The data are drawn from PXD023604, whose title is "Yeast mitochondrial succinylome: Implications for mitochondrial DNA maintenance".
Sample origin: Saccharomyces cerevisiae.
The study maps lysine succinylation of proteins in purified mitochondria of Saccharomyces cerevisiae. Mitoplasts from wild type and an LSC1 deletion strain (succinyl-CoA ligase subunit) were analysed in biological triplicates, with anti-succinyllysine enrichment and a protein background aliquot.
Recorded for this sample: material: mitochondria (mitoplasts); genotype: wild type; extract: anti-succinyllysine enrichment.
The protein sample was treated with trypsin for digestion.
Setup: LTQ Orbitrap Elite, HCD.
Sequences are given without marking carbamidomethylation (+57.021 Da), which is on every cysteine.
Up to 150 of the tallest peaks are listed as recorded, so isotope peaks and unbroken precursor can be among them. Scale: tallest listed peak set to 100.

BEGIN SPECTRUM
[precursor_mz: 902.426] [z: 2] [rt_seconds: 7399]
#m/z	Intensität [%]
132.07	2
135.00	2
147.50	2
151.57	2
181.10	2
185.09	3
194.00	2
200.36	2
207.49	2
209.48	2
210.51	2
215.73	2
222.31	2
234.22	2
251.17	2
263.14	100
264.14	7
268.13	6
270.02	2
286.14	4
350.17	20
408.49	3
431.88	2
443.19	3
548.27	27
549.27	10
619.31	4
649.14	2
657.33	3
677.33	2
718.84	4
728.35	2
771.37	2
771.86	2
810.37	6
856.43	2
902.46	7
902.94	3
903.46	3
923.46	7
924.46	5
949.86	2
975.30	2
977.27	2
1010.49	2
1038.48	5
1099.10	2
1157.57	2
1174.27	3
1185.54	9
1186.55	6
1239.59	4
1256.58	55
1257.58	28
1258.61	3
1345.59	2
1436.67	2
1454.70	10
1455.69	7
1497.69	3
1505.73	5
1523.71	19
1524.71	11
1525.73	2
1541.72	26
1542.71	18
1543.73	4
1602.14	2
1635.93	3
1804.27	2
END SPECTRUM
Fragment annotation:
y2 263.14
y3 350.17
y5 548.27
y6 619.31
b6 810.37
b7 923.46
b8 1038.48
b9 1185.54
b10 1256.58
b11++ 677.33
b12 1454.70
b13 1541.72
b13++ 771.37
b12-H2O 1436.67
b12-H2O++ 718.84
b13-H2O 1523.71
internal SP 185.09
internal PTS-H2O 268.13
internal PTS 286.14
y2 isotope 264.14
y5 isotope 549.27
b7 isotope 924.46
b10 isotope 1257.58
b12 isotope 1455.69
b13-H2O isotope 1524.71
b13 isotope 1542.71
ID: LDSEK[Succinyl]HIDFAPTSPF 0.90
Molecular formula: C82H118N18O28
Calculated mass: 1802.8363 Da
Bond coverage: 8 of 14
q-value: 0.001
Residues whose order the peaks leave open: L1-H6, P14-F15